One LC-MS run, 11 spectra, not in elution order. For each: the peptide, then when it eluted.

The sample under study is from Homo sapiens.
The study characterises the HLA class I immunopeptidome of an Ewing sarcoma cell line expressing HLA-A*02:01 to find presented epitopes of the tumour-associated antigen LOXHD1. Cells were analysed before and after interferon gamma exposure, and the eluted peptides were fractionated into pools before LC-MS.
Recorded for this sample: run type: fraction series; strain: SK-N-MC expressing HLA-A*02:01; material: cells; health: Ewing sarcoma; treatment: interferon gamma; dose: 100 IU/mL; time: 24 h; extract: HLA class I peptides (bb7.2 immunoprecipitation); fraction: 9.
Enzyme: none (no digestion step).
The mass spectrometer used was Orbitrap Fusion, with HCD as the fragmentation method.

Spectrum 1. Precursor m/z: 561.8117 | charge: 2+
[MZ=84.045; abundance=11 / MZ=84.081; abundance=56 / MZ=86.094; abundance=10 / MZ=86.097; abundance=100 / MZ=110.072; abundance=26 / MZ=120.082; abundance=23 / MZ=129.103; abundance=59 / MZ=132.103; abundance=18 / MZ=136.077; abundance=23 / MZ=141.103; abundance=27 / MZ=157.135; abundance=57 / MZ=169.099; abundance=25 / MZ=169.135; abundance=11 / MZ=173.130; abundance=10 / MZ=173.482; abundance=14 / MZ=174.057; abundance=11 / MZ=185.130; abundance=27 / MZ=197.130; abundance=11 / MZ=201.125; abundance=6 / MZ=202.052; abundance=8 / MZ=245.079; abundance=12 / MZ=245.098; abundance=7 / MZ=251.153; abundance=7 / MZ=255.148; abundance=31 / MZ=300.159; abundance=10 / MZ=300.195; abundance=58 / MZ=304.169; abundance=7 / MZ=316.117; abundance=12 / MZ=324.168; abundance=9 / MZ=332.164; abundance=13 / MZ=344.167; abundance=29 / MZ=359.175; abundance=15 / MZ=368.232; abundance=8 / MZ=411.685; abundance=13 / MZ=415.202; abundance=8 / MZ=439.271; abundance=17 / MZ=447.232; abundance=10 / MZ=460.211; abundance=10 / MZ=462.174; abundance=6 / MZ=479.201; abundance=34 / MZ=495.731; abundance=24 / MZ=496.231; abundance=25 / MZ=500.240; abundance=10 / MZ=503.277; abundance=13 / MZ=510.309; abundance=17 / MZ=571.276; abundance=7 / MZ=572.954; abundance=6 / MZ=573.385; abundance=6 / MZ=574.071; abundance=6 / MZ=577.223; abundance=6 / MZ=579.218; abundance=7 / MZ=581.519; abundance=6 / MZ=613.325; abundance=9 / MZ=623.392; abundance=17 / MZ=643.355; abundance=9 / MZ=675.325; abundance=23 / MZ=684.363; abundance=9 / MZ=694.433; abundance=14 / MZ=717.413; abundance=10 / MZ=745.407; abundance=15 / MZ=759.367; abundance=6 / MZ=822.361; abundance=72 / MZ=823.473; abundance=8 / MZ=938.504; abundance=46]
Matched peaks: 86.097 L/I immonium, 157.135 a2, 938.504 y9, 255.148 y2, 185.130 b2, 110.072 H immonium, 439.271 y4, 510.309 y5, 623.392 y6, 694.433 y7, 503.277 b10(2+), 316.117 internal DEA, 84.045 E-H2O immonium, 500.240 b5, 300.159 b3, 684.363 b7, 613.325 b6, 823.473 y8, 368.232 y3
Hits:
  AIDEALAALHV [0.99]
RT (min): 81.7

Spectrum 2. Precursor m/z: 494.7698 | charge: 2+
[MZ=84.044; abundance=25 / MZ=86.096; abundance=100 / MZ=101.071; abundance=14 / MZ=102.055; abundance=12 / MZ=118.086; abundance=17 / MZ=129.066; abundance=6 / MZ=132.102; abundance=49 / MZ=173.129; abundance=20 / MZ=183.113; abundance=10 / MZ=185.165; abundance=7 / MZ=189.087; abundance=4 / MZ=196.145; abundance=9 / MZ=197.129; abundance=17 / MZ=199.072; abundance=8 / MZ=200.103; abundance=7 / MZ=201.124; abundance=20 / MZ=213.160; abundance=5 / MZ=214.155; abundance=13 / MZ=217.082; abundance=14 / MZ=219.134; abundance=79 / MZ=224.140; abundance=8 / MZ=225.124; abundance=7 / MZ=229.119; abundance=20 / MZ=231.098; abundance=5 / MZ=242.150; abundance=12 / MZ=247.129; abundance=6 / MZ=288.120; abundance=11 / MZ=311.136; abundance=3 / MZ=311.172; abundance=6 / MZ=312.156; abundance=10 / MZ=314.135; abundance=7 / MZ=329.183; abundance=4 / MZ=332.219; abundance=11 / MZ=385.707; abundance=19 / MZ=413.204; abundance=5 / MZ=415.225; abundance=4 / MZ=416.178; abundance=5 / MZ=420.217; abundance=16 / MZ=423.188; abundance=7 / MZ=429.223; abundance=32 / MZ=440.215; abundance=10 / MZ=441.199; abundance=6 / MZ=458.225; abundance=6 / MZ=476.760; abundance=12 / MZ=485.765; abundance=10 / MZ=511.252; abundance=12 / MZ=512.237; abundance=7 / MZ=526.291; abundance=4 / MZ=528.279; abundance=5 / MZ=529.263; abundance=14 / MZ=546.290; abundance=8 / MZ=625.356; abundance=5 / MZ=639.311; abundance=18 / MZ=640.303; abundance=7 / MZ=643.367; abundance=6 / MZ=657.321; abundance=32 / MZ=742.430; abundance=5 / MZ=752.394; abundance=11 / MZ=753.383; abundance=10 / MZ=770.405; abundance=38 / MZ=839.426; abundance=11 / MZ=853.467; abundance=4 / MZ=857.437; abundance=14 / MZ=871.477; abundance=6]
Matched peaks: 86.096 L/I immonium, 219.134 y2, 132.102 y1, 770.405 b7, 657.321 b6, 84.044 E-H2O immonium, 201.124 y2-H2O, 639.311 b6-H2O, 101.071 a1, 217.082 internal SE, 857.437 b8, 529.263 b5, 214.155 a2, 242.150 b2, 102.055 E immonium, 511.252 b5-H2O, 332.219 y3, 288.120 internal SEA, 752.394 b7-H2O, 839.426 b8-H2O, 312.156 b3-NH3, 440.215 b4-H2O, 485.765 precursor-H2O(2+), 753.383 b7-NH3, 224.140 b2-H2O, 199.072 internal SE-H2O, 200.103 internal AQ, 225.124 b2-NH3, 512.237 b5-NH3, 311.172 b3-H2O, 441.199 b4-NH3, 458.225 b4, 416.178 internal SEAQ, 329.183 b3, 189.087 internal SE-CO
Hits:
  QLSEAQLSL [0.99]
RT (min): 71.5

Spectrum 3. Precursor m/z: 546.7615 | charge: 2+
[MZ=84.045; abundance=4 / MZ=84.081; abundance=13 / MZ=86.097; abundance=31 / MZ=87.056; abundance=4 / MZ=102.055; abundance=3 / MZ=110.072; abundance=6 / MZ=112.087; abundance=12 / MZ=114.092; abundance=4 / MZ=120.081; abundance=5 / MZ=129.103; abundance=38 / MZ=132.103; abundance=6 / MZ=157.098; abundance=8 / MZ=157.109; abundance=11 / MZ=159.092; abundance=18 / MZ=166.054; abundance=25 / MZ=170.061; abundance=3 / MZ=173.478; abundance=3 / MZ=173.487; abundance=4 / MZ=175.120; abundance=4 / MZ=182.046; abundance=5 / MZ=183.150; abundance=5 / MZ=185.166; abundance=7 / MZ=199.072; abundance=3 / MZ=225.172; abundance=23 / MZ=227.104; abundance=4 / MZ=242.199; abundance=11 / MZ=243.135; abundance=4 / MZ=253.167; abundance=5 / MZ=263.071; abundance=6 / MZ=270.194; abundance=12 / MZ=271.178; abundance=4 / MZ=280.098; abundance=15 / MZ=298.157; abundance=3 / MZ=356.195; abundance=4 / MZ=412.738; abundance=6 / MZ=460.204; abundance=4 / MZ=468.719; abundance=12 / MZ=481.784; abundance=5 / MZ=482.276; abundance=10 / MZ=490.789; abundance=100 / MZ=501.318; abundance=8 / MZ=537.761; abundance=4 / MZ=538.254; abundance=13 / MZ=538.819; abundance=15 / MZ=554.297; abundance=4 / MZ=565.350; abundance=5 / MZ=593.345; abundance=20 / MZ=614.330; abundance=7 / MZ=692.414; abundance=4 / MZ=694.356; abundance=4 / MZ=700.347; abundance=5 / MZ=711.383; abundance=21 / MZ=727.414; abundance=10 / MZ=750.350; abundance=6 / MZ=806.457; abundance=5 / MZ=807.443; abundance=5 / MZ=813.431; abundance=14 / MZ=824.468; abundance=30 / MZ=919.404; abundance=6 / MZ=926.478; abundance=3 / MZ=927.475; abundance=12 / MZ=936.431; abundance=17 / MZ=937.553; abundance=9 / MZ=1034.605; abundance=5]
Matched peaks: 129.103 a2, 86.097 L/I immonium, 166.054 y1, 159.092 W immonium, 936.431 y7, 280.098 y2, 813.431 b7, 84.081 K-NH3 immonium, 538.254 precursor-NH3(2+), 927.475 b8, 468.719 y7(2+), 157.098 b2, 750.350 y6, 919.404 y7-NH3, 263.071 y2-NH3, 700.347 b6, 460.204 y7-NH3(2+), 537.761 precursor-H2O(2+), 87.056 N immonium, 102.055 y1-CH4SO
Hits:
  GVWKDNINM(+15.99) [0.99]
Likely interfering peptide: RLPPEVNRI (2+, m/z 547.33): 132.103 y1, 270.194 b2, 501.318 y4, 593.345 b5, 692.414 b6, 727.414 y6, 806.457 b7, 824.468 y7, 937.553 y8
RT (min): 41.7

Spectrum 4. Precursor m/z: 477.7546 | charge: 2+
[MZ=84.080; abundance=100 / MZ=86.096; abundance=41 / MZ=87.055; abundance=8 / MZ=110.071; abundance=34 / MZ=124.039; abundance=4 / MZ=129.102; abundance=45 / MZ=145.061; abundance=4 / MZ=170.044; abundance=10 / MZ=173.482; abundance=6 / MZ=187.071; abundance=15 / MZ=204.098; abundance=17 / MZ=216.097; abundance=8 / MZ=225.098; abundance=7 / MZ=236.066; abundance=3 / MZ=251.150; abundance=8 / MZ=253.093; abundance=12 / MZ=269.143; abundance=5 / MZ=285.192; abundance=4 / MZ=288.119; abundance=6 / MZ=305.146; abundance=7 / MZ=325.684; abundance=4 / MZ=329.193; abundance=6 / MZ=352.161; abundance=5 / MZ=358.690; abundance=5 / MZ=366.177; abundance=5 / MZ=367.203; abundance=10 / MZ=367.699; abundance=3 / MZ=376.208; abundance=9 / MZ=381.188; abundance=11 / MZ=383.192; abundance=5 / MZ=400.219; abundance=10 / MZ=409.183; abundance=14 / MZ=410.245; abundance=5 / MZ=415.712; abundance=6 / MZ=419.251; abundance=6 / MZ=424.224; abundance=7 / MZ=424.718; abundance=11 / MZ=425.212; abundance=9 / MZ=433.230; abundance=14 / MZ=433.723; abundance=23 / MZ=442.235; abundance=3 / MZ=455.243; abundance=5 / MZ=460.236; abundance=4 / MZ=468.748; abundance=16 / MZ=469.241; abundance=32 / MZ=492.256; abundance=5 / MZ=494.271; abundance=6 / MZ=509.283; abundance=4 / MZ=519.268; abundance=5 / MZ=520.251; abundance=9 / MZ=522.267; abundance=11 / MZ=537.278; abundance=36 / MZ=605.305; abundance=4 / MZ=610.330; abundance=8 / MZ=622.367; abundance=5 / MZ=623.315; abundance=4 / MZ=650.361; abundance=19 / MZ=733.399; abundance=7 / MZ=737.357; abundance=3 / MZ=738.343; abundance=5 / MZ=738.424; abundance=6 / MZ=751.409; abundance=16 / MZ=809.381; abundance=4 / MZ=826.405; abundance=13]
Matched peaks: 84.080 K-NH3 immonium, 86.096 L/I immonium, 537.278 b5, 110.071 H immonium, 469.241 precursor-NH3(2+), 650.361 b6, 204.098 y2, 468.748 precursor-H2O(2+), 751.409 b7, 187.071 y2-NH3, 433.230 b8(2+), 409.183 internal GVDH, 826.405 y8, 253.093 internal DH, 424.718 b8-NH3(2+), 400.219 b4, 367.203 b7-H2O(2+), 520.251 b5-NH3, 376.208 b7(2+), 216.097 internal TN, 87.055 N immonium, 251.150 internal HL, 424.224 b8-H2O(2+), 305.146 y3, 225.098 internal DH-CO, 733.399 b7-H2O, 288.119 y3-NH3, 622.367 a6, 269.143 b5(2+), 519.268 b5-H2O, 352.161 internal VDH, 383.192 b4-NH3, 366.177 internal DHL, 509.283 a5, 325.684 b6(2+), 809.381 y8-NH3, 285.192 b3, 367.699 b7-NH3(2+)
Hits:
  KGVDHLTNA [0.99]
RT (min): 23.1

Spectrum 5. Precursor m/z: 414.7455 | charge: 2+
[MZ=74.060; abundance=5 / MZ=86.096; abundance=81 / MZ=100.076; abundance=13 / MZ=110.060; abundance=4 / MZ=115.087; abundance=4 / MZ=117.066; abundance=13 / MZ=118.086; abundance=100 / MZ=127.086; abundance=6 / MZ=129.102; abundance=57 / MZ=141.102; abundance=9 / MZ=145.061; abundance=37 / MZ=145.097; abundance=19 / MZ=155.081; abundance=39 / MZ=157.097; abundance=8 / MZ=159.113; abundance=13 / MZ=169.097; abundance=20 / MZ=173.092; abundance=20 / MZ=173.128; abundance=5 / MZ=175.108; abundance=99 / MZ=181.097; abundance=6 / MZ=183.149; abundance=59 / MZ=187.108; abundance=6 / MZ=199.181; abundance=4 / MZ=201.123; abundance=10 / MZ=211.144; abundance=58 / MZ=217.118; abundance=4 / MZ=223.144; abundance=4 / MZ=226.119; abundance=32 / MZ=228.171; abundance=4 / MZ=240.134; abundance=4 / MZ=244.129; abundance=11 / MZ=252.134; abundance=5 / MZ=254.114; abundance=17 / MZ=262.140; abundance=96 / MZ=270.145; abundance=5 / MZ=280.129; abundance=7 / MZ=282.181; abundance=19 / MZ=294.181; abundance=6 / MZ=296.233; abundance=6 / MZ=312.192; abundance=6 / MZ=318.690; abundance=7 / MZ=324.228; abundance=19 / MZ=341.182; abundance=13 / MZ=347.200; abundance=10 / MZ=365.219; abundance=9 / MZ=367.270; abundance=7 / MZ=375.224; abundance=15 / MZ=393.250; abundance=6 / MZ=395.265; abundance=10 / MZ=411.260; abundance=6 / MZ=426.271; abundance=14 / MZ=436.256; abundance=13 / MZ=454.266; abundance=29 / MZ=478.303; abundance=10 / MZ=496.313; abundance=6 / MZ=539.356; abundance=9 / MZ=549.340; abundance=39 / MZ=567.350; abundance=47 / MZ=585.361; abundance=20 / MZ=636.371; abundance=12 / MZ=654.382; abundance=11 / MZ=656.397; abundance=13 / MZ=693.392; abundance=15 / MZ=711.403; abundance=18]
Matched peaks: 118.086 y1, 175.108 y2, 262.140 y3, 86.096 L/I immonium, 183.149 internal PL-CO, 211.144 internal PL, 567.350 b6, 155.081 b2-H2O, 549.340 b6-H2O, 145.061 internal SG, 226.119 b3-H2O, 454.266 b5, 169.097 internal AP, 585.361 y6, 173.092 b2, 282.181 internal APL, 324.228 internal PLI, 145.097 a2, 711.403 b8, 375.224 y4, 693.392 b8-H2O, 426.271 a5, 117.066 internal SG-CO, 436.256 b5-H2O, 100.076 y1-H2O, 656.397 y7, 341.182 b4, 636.371 b7-H2O, 244.129 b3, 654.382 b7, 395.265 internal APLI, 201.123 internal IS, 141.102 internal AP-CO, 539.356 a6, 157.097 y2-H2O, 411.260 internal PLIS, 252.134 internal TAP-H2O, 270.145 internal TAP, 74.060 T immonium, 173.128 internal IS-CO
Hits:
  ATAPLISGV [0.99]
RT (min): 69.5

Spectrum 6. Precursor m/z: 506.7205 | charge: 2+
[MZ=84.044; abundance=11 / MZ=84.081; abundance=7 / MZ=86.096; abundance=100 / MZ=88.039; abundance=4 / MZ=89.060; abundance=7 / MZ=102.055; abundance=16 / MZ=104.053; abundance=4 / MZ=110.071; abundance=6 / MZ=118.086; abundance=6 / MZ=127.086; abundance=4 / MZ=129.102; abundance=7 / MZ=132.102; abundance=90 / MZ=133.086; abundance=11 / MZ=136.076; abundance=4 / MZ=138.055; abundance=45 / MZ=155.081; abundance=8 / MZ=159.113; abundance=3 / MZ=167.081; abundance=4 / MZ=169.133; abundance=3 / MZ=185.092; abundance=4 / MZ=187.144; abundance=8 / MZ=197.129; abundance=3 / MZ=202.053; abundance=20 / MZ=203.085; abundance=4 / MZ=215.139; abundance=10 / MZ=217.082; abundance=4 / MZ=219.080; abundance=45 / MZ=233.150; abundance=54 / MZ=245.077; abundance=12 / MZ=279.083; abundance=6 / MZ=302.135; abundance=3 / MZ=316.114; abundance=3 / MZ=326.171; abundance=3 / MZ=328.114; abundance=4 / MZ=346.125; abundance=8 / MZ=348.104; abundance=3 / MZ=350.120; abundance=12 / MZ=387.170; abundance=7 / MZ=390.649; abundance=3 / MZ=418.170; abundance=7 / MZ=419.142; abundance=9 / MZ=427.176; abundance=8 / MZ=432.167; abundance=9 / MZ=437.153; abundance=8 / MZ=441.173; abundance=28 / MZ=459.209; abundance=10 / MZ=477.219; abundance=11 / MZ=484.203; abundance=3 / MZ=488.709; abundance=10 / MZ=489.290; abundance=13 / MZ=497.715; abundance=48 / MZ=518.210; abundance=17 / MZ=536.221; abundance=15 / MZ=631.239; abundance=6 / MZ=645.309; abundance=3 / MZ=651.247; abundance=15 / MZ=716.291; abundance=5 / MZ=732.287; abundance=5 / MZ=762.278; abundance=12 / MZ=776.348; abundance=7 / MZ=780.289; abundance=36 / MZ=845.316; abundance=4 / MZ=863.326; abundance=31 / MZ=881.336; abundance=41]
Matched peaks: 86.096 L/I immonium, 132.102 y1, 233.150 y2, 497.715 precursor-H2O(2+), 219.080 b2, 881.336 b8, 780.289 b7, 863.326 b8-H2O, 518.210 b5-H2O, 102.055 E immonium, 536.221 b5, 651.247 b6, 245.077 internal DE, 350.120 b3, 762.278 b7-H2O, 84.044 E-H2O immonium, 477.219 y4, 215.139 y2-H2O, 459.209 y4-H2O, 419.142 b4-H2O, 346.125 internal DET, 437.153 b4, 155.081 b2-CH4SO, 776.348 y7-H2O, 279.083 internal M(+15.99)M, 716.291 b7-CH4SO, 328.114 internal DET-H2O, 104.053 M immonium, 217.082 internal DE-CO, 88.039 D immonium, 645.309 y6-H2O, 302.135 internal SVD
Hits:
  AM(+15.99)MSVDETL [0.98]
RT (min): 60.6

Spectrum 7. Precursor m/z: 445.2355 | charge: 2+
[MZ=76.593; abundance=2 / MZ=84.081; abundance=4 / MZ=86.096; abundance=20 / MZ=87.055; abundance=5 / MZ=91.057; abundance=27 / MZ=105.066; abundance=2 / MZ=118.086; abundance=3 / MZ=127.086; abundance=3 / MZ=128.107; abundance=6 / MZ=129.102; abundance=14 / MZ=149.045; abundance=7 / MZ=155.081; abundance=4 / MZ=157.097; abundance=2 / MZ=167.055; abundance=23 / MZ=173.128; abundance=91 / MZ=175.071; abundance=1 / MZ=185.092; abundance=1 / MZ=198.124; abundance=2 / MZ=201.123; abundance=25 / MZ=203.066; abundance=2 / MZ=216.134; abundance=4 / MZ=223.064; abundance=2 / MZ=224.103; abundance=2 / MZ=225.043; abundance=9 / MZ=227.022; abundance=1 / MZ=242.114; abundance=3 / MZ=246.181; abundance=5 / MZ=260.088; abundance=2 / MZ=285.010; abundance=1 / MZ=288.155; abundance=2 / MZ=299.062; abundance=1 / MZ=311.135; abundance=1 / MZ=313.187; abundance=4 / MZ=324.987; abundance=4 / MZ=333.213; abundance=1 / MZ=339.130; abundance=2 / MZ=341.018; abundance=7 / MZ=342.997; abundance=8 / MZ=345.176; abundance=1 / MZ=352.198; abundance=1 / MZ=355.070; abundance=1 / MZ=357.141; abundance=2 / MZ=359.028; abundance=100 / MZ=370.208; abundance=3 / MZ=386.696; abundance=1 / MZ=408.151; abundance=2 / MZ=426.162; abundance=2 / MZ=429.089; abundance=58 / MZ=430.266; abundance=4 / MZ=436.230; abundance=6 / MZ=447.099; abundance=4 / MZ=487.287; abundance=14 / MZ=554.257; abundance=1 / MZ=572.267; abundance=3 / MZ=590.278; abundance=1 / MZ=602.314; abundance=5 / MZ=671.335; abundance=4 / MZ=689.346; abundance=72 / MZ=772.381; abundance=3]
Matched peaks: 173.128 a2, 689.346 y7, 201.123 b2, 86.096 L/I immonium, 487.287 y5, 436.230 precursor-H2O(2+), 602.314 y6, 246.181 y2, 84.081 K-NH3 immonium, 313.187 internal PSK, 671.335 y7-H2O, 216.134 internal SK, 430.266 y4, 155.081 internal GP, 127.086 internal GP-CO, 772.381 b8, 370.208 internal GPSK, 242.114 internal GPS, 118.086 y1, 288.155 b3, 203.066 internal SD, 198.124 internal SK-H2O, 224.103 internal GPS-H2O, 260.088 internal SDG, 357.141 internal SDGP, 157.097 internal PS-CO, 333.213 y3, 345.176 y7(2+), 386.696 b8(2+), 185.092 internal PS, 175.071 internal SD-CO
Hits:
  SISDGPSKV [0.99]
RT (min): 26.9

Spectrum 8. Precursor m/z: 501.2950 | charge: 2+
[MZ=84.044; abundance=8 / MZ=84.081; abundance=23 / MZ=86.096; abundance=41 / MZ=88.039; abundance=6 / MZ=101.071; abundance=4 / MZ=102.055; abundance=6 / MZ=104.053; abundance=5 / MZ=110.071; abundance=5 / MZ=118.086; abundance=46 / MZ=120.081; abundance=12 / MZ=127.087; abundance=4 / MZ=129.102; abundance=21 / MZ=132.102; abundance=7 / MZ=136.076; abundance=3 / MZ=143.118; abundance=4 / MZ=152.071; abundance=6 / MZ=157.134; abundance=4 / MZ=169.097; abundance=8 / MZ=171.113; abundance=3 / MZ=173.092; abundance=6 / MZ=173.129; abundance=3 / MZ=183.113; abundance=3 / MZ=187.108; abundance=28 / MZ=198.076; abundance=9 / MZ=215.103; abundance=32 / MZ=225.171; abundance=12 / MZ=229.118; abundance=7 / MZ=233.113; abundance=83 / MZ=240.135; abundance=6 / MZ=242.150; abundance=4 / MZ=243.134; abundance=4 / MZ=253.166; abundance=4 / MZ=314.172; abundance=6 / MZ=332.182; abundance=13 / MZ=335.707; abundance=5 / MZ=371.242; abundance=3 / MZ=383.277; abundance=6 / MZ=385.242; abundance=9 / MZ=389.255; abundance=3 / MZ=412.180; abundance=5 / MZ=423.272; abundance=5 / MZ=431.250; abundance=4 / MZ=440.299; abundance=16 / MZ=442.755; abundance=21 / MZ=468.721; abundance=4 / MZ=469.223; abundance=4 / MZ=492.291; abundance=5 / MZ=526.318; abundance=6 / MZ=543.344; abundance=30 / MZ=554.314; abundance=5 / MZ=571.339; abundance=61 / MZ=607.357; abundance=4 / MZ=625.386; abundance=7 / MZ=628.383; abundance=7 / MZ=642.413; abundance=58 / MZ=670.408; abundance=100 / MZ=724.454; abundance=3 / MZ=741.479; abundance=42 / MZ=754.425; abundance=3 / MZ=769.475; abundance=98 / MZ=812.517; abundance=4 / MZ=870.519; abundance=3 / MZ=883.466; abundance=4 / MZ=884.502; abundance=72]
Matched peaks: 670.408 b6, 769.475 b7, 233.113 y2, 884.502 b8, 571.339 b5, 642.413 a6, 118.086 y1, 741.479 a7, 86.096 L/I immonium, 215.103 y2-H2O, 543.344 a5, 442.755 b8(2+), 440.299 b4, 332.182 y3, 385.242 b7(2+), 314.172 y3-H2O, 88.039 D immonium, 383.277 b3, 423.272 b4-NH3, 492.291 precursor-H2O(2+), 554.314 b5-NH3, 335.707 b6(2+), 104.053 M immonium, 253.166 b2-NH3, 143.118 internal LG-CO, 431.250 y4, 171.113 internal LG
Hits:
  RLLGMVVDV [0.99]
RT (min): 80.4

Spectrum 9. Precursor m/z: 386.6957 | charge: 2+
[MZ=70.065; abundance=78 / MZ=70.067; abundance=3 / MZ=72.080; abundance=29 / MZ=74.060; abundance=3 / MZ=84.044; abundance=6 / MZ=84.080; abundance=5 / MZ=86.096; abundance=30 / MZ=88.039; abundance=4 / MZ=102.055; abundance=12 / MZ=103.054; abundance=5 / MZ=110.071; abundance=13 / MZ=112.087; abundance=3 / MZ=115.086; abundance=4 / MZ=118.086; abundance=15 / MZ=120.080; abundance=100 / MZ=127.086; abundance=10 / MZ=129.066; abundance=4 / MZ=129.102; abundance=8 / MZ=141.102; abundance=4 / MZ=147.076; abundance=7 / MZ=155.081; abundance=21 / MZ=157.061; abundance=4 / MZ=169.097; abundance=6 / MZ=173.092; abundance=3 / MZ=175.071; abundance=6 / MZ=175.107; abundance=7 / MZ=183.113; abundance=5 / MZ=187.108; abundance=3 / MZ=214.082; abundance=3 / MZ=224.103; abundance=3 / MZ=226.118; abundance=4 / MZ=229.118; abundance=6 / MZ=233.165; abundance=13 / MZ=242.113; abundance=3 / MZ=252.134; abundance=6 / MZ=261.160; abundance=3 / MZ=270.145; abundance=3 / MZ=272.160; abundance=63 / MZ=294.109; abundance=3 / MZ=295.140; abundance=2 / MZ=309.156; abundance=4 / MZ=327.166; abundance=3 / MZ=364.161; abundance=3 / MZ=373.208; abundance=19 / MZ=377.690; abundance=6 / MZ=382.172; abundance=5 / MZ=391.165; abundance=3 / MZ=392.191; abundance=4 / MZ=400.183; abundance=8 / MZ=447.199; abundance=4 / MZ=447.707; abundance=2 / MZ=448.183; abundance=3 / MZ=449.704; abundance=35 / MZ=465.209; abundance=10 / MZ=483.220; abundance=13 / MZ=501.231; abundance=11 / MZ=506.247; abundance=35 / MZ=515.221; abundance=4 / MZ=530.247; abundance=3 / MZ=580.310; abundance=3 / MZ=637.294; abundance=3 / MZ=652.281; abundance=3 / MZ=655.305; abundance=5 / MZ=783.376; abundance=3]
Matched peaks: 70.065 P immonium, 272.160 y3, 72.080 V immonium, 155.081 internal GP, 373.208 y4, 118.086 y1, 483.220 b6-H2O, 501.231 b6, 127.086 internal GP-CO, 400.183 b5, 147.076 a2, 175.107 y2, 252.134 internal PAT-H2O, 377.690 precursor-H2O(2+), 169.097 internal PA, 175.071 b2, 655.305 b8, 382.172 b5-H2O, 226.118 internal GPA, 141.102 internal PA-CO, 157.061 b2-H2O, 270.145 internal PAT, 74.060 T immonium, 224.103 internal SGP-H2O, 173.092 internal AT, 214.082 b3-H2O, 242.113 internal SGP, 637.294 b8-H2O, 580.310 y7-H2O, 327.166 internal GPAT
Hits:
  SSGPATPGV [0.99]
RT (min): 35.0

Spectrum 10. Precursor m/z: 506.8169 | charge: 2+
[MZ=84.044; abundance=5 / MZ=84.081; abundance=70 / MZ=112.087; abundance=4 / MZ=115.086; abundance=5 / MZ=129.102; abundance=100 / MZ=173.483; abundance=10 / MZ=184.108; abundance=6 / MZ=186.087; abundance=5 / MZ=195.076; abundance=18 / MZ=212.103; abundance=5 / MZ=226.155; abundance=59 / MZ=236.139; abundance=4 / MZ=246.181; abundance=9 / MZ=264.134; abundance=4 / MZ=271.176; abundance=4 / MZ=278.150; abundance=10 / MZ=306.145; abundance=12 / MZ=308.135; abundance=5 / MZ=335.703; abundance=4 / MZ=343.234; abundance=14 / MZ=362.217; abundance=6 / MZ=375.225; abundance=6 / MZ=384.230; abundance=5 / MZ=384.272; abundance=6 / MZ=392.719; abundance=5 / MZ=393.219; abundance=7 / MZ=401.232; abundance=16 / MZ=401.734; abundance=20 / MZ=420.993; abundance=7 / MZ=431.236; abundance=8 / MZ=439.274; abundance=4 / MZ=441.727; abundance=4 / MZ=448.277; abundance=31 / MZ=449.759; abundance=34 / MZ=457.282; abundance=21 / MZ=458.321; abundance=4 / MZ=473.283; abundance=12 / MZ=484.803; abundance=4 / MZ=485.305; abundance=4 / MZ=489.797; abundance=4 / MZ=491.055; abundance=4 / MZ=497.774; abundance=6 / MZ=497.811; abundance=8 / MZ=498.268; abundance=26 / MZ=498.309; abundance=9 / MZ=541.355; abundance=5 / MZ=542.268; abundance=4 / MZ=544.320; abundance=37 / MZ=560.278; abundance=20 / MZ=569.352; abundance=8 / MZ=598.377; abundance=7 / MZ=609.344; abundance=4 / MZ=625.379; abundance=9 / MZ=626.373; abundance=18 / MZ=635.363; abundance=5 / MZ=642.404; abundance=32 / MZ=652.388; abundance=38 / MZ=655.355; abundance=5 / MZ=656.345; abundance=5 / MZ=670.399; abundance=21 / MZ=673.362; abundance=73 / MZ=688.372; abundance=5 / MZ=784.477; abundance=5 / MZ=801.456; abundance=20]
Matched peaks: 84.081 K-NH3 immonium, 652.388 b6-H2O, 642.404 a6, 448.277 b8(2+), 670.399 b6, 343.234 y3, 498.309 precursor-H2O(2+) iso1, 246.181 y2, 569.352 b5, 497.811 precursor-H2O(2+), 384.272 b3, 375.225 b7-H2O(2+), 84.044 Q-NH3 immonium, 541.355 a5, 384.230 b7(2+), 112.087 R-NH3 immonium, 439.274 b8-H2O(2+), 335.703 b6(2+)
Hits:
  KVRGQTPKV [0.99]
RT (min): 20.7

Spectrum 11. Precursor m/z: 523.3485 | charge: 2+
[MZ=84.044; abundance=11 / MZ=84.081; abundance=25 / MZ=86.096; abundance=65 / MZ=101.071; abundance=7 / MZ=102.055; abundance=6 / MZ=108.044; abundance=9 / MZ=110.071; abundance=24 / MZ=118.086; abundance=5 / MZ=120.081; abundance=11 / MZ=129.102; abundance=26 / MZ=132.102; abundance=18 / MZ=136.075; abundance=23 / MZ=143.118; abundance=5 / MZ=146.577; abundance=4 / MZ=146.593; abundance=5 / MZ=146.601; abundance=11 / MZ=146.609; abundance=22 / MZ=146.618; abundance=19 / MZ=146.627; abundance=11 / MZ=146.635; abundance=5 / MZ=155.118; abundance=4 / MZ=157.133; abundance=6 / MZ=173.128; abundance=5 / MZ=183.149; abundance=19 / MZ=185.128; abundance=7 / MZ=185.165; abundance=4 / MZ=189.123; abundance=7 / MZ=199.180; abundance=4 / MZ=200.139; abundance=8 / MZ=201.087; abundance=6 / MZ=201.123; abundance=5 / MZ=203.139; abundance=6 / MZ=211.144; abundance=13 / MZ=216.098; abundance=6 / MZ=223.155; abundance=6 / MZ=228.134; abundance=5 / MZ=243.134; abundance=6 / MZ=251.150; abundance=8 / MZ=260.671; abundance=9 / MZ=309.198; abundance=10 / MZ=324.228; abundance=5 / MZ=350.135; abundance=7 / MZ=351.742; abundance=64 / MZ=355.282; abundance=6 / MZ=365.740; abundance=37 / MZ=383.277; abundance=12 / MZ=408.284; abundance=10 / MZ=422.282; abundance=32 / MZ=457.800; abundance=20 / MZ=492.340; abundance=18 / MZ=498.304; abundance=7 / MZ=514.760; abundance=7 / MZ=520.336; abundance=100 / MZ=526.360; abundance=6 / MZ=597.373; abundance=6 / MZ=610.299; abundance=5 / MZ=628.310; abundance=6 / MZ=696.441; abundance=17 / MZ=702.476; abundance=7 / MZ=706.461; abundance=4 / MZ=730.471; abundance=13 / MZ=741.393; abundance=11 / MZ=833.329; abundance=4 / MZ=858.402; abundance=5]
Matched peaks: 520.336 b4, 86.096 L/I immonium, 365.740 b6(2+), 422.282 b7(2+), 110.071 H immonium, 457.800 b8(2+), 183.149 internal PL-CO, 492.340 a4, 132.102 y1, 211.144 internal PL, 730.471 b6, 383.277 b3, 309.198 b5(2+), 260.671 b4(2+), 251.150 internal IH, 185.128 y2-H2O, 702.476 a6, 223.155 internal IH-CO, 355.282 a3, 203.139 y2, 526.360 y5, 324.228 internal PLI
Hits:
  RIIHPLIAL [0.99]
RT (min): 70.3